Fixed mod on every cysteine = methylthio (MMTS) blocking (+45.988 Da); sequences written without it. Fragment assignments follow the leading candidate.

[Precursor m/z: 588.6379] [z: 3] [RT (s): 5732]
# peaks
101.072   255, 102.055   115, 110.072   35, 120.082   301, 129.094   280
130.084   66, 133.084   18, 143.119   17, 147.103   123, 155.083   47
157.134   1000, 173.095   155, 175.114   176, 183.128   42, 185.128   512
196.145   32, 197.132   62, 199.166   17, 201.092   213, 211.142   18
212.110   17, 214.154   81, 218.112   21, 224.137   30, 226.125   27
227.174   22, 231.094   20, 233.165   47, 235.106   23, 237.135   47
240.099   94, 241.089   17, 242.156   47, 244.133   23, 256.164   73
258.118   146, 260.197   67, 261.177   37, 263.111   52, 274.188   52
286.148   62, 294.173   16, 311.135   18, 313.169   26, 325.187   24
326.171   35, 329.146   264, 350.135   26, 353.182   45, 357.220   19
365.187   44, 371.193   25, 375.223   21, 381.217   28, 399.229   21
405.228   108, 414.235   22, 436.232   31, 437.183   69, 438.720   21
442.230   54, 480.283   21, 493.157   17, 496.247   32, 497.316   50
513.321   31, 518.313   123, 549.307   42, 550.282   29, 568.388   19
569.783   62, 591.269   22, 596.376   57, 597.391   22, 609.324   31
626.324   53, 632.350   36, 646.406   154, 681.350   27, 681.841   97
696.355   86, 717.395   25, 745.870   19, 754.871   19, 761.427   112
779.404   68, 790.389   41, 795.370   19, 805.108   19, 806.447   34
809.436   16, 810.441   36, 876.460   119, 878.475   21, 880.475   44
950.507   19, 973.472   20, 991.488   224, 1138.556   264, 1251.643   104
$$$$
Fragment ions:
y2: 274.188
y3: 405.228
y4: 518.313
y5: 646.406
y6: 761.427
y6++: 381.217
y7: 876.460
y8: 991.488
y8++: 496.247
y9: 1138.556
y9++: 569.783
y10: 1251.643
y10++: 626.324
y12++: 754.871
y13++: 790.389
b2: 185.128
b3: 256.164
b13++: 745.870
y8-H2O: 973.472
y11-H2O++: 681.350
y11-NH3++: 681.841
b6-NH3: 609.324
a2: 157.134
int(AEQ-H2O): 311.135
int(AEQ): 329.146
int(EQL-H2O): 353.182
int(EQL): 371.193
int(LAEQ): 442.230
int(FDDD): 493.157
imm. Q: 101.072
imm. E: 102.055
imm. F: 120.082
Assignment: ALAEQLFDDDKLMVR
Match confidence: 0.99
Next best: none found
Calculated mass: 1762.8924 Da
Precursor mass error: -0.3 ppm
Share of listed intensity explained: 57%
Cleavages seen: 11 of 14
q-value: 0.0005
Measured neutral mass: 1762.892 Da
Residues whose order the peaks leave open: A1-L2, E4-Q5, V14-R15

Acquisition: Taxon: Solanum tuberosum. Experimental condition: material: tuber tissue. Digest: trypsin. Run on Q Exactive.